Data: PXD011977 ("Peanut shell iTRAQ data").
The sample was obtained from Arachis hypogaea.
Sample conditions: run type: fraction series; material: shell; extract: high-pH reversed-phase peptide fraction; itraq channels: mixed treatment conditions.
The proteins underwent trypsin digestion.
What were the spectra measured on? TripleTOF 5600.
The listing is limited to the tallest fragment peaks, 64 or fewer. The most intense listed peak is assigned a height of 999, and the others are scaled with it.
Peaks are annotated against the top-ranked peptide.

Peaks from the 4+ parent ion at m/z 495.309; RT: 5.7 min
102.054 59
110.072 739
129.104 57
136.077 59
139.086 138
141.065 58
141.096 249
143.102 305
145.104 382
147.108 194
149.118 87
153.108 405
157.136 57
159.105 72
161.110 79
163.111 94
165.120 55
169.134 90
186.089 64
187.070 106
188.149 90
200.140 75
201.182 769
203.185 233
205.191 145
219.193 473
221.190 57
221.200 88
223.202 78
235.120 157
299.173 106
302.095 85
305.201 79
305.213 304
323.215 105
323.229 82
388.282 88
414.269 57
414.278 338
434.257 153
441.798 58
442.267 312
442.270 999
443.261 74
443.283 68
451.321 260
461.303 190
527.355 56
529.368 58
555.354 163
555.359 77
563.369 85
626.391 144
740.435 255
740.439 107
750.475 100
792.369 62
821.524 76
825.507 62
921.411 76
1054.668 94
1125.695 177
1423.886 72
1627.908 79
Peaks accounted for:
H immonium	110.07
internal IAN	299.17
tag ion	305.21
a1	414.28
b1	442.27
y1	451.32
a2	527.36
b2	555.35
y5^2	563.37
b3	626.39
b4	740.44
y4	1054.67
y8	1423.89
Shortlist:
- [iTRAQ8plex]-HIANIAGNK[iTRAQ8plex]K[iTRAQ8plex], almost certain
Intensity explained: 34%
Neutral mass: 1977.207 Da